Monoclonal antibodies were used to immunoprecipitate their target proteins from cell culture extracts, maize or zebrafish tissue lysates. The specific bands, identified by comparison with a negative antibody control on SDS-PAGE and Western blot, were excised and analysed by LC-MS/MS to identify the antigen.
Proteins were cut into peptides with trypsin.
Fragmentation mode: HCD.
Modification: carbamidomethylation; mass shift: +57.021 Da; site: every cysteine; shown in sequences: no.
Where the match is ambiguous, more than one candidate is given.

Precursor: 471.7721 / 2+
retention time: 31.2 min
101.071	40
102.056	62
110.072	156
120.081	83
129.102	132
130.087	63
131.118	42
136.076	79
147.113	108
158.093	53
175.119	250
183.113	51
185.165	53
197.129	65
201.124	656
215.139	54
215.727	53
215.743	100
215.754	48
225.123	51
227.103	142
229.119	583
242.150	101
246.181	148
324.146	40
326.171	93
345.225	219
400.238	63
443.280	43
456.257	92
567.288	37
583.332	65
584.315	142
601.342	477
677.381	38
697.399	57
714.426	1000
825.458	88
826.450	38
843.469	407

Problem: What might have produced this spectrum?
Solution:
* VELQQGLR (0.99)

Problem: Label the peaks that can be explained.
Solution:
mz,ion
175.119,y1
345.225,y3
601.342,y5
714.426,y6
843.469,y7
229.119,b2
158.093,y1-NH3
456.257,y4-NH3
584.315,y5-NH3
697.399,y6-NH3
825.458,y7-H2O
826.450,y7-NH3
201.124,a2
242.150,int. LQ
101.071,immonium Q
102.056,immonium E

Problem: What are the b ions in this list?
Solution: b2.